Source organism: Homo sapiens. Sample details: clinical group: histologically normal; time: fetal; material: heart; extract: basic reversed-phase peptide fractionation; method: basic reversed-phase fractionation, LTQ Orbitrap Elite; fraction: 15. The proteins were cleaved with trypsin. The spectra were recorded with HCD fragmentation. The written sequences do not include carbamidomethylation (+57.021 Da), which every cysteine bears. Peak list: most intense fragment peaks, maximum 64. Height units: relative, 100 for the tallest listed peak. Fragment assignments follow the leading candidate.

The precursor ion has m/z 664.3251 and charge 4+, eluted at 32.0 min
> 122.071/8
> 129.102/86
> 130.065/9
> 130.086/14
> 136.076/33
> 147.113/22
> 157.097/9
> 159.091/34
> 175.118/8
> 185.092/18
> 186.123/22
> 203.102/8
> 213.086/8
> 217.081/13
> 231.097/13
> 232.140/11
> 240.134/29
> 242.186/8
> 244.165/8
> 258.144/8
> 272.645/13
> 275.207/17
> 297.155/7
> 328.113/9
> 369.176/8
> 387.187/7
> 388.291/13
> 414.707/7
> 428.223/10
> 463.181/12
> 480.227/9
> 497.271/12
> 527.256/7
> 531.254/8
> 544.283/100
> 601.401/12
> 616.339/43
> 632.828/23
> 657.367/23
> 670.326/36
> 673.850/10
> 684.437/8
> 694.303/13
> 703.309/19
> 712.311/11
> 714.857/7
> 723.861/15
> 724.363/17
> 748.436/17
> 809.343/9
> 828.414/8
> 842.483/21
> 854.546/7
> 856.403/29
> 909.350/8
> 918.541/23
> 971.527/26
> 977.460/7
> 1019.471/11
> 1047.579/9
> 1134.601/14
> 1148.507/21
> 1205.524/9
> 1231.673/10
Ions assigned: 147.113 -> y1+ | 275.207 -> y2+ | 388.291 -> y3+ | 601.401 -> y5+ | 748.436 -> y6+ | 918.541 -> y8+ | 1047.579 -> y9+ | 1134.601 -> y10+ | 1231.673 -> y11+ | 616.339 -> y11++ | 673.850 -> y12++ | 724.363 -> y13++ | 258.144 -> b2+ | 387.187 -> b3+ | 977.460 -> b8+ | 712.311 -> b12++ | 129.102 -> y1-H2O+ | 130.086 -> y1-NH3+ | 684.437 -> y6-CH4SO+ | 854.546 -> y8-CH4SO+ | 240.134 -> b2-H2O+ | 369.176 -> b3-H2O+ | 185.092 -> b3-H2O++ | 497.271 -> b4-H2O+ | 480.227 -> b8-H2O++ | 703.309 -> b12-H2O++ | 463.181 -> internal PSYD | 136.076 -> imm(Y)
Plausible peptides:
  EKEKPSYDTETDPSEGLM(+15.99)NVLKK [0.99]
PTMs: oxidation on M18; Mass error: -3.0 ppm; Bonds covered: 14 of 22; Protein: Calcyclin-binding protein (CACYBP, Q9HB71); Protein positions: 175-197; Residues whose order the peaks leave open: E1-K2, K4-D8, T9-E10, G16-L17, N19-V20